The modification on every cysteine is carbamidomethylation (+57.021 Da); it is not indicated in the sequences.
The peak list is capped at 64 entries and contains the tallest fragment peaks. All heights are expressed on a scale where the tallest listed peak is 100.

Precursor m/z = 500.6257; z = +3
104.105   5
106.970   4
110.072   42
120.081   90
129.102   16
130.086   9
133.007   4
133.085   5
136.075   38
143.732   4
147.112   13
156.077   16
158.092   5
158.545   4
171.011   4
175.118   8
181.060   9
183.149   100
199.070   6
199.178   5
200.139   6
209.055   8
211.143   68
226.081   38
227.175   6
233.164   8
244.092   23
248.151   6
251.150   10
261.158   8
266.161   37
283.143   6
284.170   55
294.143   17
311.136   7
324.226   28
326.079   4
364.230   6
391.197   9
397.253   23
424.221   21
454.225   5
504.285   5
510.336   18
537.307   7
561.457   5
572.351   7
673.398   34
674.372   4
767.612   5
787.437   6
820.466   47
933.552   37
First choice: ENLPIIFYLLHK
Probability correct: 99%
Monoisotopic mass: 1498.8548 Da | Explained intensity: 84% | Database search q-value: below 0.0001 | Organism: Phaeodactylum tricornutum | Precursor neutral mass: 1498.855 Da
Ion assignments:
104.105   5 unknown
106.970   4 unknown
110.072   42 immonium H
120.081   90 immonium F
129.102   16 y1-18
130.086   9 y1-17
133.007   4 unknown
133.085   5 unknown
136.075   38 immonium Y
143.732   4 unknown
147.112   13 y1
156.077   16 unknown
158.092   5 unknown
158.545   4 unknown
171.011   4 unknown
175.118   8 unknown
181.060   9 unknown
183.149   100 internal LP-28
199.070   6 unknown
199.178   5 internal II-28
200.139   6 unknown
209.055   8 unknown
211.143   68 internal LP
226.081   38 b2-18
227.175   6 internal II
233.164   8 internal IF-28
244.092   23 b2
248.151   6 unknown
251.150   10 internal LH
261.158   8 internal IF
266.161   37 y2-18
283.143   6 internal FY-28
284.170   55 y2
294.143   17 unknown
311.136   7 internal FY
324.226   28 internal LPI
326.079   4 unknown
364.230   6 internal LLH
391.197   9 unknown
397.253   23 y3
424.221   21 internal IFY
454.225   5 b4
504.285   5 unknown
510.336   18 y4
537.307   7 internal IIFY
561.457   5 unknown
572.351   7 y9^2+
673.398   34 y5
674.372   4 unknown
767.612   5 unknown
787.437   6 unknown
820.466   47 y6
933.552   37 y7

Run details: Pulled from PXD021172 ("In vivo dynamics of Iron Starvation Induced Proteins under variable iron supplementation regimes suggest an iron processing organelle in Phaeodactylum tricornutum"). The sample was sourced from Phaeodactylum tricornutum. Recorded for this sample: material: cells. Peptides were generated by digestion with trypsin. Mass spectrometer used: Q Exactive Plus.